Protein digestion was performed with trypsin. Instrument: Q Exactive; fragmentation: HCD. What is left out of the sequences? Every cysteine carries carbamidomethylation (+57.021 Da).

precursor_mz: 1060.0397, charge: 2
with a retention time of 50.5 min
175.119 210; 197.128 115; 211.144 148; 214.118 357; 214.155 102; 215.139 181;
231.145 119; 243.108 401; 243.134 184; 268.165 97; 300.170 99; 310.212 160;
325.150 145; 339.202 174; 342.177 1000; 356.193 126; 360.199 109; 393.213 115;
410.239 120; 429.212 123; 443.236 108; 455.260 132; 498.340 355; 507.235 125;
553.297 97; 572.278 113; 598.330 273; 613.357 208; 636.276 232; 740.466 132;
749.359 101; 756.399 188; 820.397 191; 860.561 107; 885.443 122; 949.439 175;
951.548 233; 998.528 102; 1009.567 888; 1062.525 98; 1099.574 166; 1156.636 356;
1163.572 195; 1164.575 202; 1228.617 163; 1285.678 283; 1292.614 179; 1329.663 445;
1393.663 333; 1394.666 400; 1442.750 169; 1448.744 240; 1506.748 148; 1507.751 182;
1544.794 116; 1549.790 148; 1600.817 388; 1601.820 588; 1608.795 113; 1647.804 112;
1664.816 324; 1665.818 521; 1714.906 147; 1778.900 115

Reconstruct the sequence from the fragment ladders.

With m/z 1060.0397 and charge 2+, the precursor has a neutral mass of 2118.065 Da.

The y series goes from the C-terminus, and its starting value is water plus a proton (19.018):
y1 175.119: +156.101 = R
y3 360.199: +185.080 = maybe A + N, or G + Q; order not shown
y4 507.235: +147.036 = M(+15.99)
y5 636.276: +129.041 = E
y6 749.359: +113.083 = L/I
y7 820.397: +71.038 = A
y8 949.439: +129.042 = E
y9 1062.525: +113.086 = L/I
y10 1163.572: +101.047 = T
y11 1292.614: +129.042 = E
y12 1393.663: +101.049 = T
y13 1506.748: +113.085 = L/I
y15 1664.816: +158.068 = maybe A + S, or G + T; order not shown
From the last y ion to the intact peptide (MH+): 454.26 = residues not identified by this step

The b series goes from the N-terminus, and its starting value is a proton (1.007):
b2 214.118: +213.111 = maybe G + R, or N + V; order not shown
b3 342.177: +128.059 = Q
b4 455.260: +113.083 = L/I

Sequence with mass gaps: <213.111>QL<158.068>LTETLEALEM[+15.9949]<185.080>R. Mass does not tell L from I, so L stands for either.

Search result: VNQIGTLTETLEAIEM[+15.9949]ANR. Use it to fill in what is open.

The gap of 213.111 is VN, calculated 213.111.
The gap of 158.068 is GT, calculated 158.069.
The gap of 185.080 is AN, calculated 185.080.
Its calculated mass is 2118.063 Da, and the precursor gives 2118.065.

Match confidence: 99%
Fragment assignments:
y1+	175.119
b2+	214.118
b3-NH3+	325.150
b3+	342.177
NQI internal	356.193
y3+	360.199
y4-CH4SO+	443.236
b4+	455.260
y4+	507.235
y5-CH4SO+	572.278
y5+	636.276
y6+	749.359
y7-CH4SO+	756.399
y7+	820.397
y8-CH4SO+	885.443
y8+	949.439
y9-CH4SO+	998.528
y9+	1062.525
y10-CH4SO+	1099.574
y10+	1163.572
y10+ 13C	1164.575
y11-CH4SO+	1228.617
y11+	1292.614
y12-CH4SO+	1329.663
y12+	1393.663
y12+ 13C	1394.666
y13-CH4SO+	1442.750
y13+	1506.748
y13+ 13C	1507.751
y15-CH4SO+	1600.817
y15-CH4SO+ 13C	1601.820
y15+	1664.816
y15+ 13C	1665.818